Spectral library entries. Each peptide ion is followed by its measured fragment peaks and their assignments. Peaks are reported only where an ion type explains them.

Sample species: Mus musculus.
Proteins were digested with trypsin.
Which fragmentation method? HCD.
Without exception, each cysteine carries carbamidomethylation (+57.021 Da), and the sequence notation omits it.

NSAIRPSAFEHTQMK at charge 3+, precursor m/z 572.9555
101.071 23 Q immonium
102.055 24 E immonium
104.053 12 M immonium
110.072 96 H immonium
120.081 93 F immonium
129.102 91 y1-18
130.086 60 y1-17
147.113 100 y1
174.087 43 a2
202.082 26 b2
278.153 29 y2
322.663 18 y5^2+
388.200 14 y3-18
389.185 16 y3-17
406.211 10 y3
507.259 34 y4
626.311 12 y5-18
644.319 21 y5
647.319 9 b12-18^2+
722.872 11 y12^2+
758.388 9 y13^2+
773.359 10 y6
801.908 13 y14^2+
Assignment confidence: 0.99

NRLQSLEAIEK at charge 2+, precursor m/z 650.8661
101.071 96 Q immonium
102.055 29 E immonium
129.102 100 y1-18
130.086 45 y1-17
147.113 76 y1
254.124 11 b2-17
258.145 63 y2-18
276.155 20 y2
460.275 6 y4
512.293 6 b4
599.324 13 b5
712.407 15 b6
813.456 10 a7
841.452 67 b7
884.496 16 a8
912.488 85 b8
997.577 39 a9
1025.571 26 b9
1126.621 20 a10
1154.615 20 b10
Assignment confidence: 0.99